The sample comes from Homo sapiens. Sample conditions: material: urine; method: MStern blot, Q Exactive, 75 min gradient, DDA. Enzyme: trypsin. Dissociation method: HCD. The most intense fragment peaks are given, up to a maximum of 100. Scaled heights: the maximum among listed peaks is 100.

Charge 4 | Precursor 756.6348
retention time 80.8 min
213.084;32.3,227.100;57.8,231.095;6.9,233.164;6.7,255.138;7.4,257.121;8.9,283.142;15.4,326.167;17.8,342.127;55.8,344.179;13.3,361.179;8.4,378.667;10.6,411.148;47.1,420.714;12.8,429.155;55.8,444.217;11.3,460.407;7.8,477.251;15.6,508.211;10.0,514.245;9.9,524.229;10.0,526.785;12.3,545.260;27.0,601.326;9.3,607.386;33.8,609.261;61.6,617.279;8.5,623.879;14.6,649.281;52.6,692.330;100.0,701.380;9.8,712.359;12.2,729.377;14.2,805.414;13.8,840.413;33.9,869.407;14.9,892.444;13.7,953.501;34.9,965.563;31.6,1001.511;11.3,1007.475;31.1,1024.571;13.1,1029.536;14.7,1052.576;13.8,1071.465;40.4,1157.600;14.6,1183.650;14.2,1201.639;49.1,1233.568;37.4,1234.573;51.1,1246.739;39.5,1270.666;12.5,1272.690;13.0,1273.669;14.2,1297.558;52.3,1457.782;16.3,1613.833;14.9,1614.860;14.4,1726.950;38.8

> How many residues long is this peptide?
Length: 27 residues.

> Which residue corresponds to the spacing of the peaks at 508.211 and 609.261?
With a residue mass of 101.048, threonine (T) matches the gap of 101.050.

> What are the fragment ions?
213.084 [b2-H2O]; 231.095 [b2]; 257.121 [int. AQG]; 326.167 [b3-H2O]; 342.127 [int. PED]; 344.179 [b3]; 361.179 [y3]; 378.667 [y6^2]; 429.155 [int. PEDS]; 444.217 [y4-CH4SO]; 508.211 [y4]; 545.260 [y5-CH4SO]; 601.326 [b10^2]; 609.261 [y5]; 649.281 [y11^2]; 692.330 [y6-CH4SO]; 729.377 [b13^2]; 805.414 [y7-CH4SO]; 869.407 [y7]; 892.444 [y8-CH4SO]; 1071.465 [y9]; 1183.650 [b10-H2O]; 1201.639 [b10]; 1233.568 [y11-CH4SO]; 1234.573 [y11-CH4SO isotope]; 1272.690 [b11]; 1297.558 [y11]; 1457.782 [b13]; 1613.833 [b15]; 1726.950 [b16]

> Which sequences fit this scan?
ETLLQDFRVVAQGVGIPEDSIFTM[+15.9949]ADR (prob. 99%)

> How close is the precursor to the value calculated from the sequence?
The calculated m/z equals 756.6340; accordingly, the error equals +1.0 ppm.

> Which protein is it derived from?
Protein AMBP (AMBP, P02760), residues 159 to 185.

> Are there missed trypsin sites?
After R8; 1 in total.

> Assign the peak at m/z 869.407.
The peak at m/z 869.407 belongs to y7, i.e. the last 7 residues (IFTMADR), charge 1+.